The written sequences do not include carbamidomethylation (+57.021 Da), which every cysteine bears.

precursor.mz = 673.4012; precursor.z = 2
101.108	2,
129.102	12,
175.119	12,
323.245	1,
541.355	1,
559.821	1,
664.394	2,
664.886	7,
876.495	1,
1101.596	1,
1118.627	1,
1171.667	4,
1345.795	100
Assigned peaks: y1 +R = 175.12, y4 +PLR = 541.36, y7 +STF = 876.50, y9 +LE = 1118.63, y9++ = 559.82, b10 = 1171.67, y9-NH3 = 1101.60, b3-H2O = 323.25, a1 = 101.11, parent-H2O++ = 664.39, parent-NH3++ = 664.89, parent = 1345.80
Interpretation: KVLESTFPLRR 90%
Monoisotopic mass: 1344.7878 Da
Mass error: +0.1 ppm
Intensity explained: 92%
Bonds covered: 4 of 10
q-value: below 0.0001
Species: Nitrososphaera viennensis
Measured neutral mass: 1344.788 Da
Order taken from the database: K1-V2, L3-E4, S5-F7, P8-R10

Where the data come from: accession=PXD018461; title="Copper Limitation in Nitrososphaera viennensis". In terms of species, the sample is from Nitrososphaera viennensis EN76. Recorded for this sample: strain: EN76; material: cells; treatment: copper limitation (TETA chelator); time: 13 days; extract: TRIzol protein extract. Enzymatic digestion was performed using trypsin. Measured on Q Exactive Plus. The peak lists were processed by MaxQuant, which moves fragments of known charge to their 1+ m/z.